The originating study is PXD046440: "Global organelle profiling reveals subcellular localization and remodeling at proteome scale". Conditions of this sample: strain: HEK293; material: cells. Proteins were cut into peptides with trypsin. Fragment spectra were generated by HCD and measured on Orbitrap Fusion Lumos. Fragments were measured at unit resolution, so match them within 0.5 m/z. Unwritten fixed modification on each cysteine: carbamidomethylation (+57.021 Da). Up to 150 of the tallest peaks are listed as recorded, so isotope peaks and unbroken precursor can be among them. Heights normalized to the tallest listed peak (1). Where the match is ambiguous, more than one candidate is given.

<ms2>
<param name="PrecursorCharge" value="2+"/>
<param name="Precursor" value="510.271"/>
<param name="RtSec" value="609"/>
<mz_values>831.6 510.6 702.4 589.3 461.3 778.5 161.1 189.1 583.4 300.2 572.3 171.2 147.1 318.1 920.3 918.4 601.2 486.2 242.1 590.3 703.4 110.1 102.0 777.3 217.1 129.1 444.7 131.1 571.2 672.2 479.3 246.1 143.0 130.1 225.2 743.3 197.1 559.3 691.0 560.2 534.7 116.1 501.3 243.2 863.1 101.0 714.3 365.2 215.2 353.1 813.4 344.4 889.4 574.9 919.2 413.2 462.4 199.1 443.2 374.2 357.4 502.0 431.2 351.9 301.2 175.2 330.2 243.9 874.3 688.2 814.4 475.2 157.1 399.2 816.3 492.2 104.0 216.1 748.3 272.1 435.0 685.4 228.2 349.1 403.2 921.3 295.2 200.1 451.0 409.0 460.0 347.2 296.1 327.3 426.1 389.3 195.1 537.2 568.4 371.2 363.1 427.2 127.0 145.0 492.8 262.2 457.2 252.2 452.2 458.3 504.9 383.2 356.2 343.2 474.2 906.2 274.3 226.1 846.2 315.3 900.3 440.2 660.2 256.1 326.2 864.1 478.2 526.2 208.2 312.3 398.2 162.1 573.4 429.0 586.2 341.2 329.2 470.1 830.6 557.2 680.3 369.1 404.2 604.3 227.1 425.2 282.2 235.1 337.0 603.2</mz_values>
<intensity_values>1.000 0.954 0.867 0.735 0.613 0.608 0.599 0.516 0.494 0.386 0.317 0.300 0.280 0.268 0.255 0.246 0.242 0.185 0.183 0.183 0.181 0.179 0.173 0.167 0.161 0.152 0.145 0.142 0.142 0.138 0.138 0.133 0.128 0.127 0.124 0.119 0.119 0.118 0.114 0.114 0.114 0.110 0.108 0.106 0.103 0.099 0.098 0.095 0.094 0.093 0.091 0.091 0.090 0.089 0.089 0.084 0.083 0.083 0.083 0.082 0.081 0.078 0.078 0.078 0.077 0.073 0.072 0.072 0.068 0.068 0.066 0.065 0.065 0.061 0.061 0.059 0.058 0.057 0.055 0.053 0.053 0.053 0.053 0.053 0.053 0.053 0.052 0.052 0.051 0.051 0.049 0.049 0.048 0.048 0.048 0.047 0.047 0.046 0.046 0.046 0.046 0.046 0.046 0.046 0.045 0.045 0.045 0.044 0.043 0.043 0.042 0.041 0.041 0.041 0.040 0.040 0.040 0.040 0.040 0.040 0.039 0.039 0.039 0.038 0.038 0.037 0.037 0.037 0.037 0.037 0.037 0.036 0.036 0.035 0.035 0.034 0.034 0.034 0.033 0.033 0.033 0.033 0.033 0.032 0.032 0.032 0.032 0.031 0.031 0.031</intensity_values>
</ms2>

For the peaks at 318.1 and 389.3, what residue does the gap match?
Here the gap is 71.2, a match for alanine (A) with its residue mass of 71.0.

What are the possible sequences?
TSEAAVKEGK
P(correct): 0.99
Not ruled out: none

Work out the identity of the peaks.
y(1)-H2O: 129.1
y(1): 147.1
a(2): 161.1
b(2)-H2O: 171.2
b(2): 189.1
b(3)-H2O: 300.2
b(3): 318.1
b(4)-H2O: 371.2
b(4): 389.3
y(4): 461.3
y(4) isotope: 462.4
parent-H2O++: 501.3
b(6): 559.3
y(7): 702.4
y(7) isotope: 703.4
b(8): 816.3
y(8): 831.6
y(9): 918.4
y(9) isotope: 919.2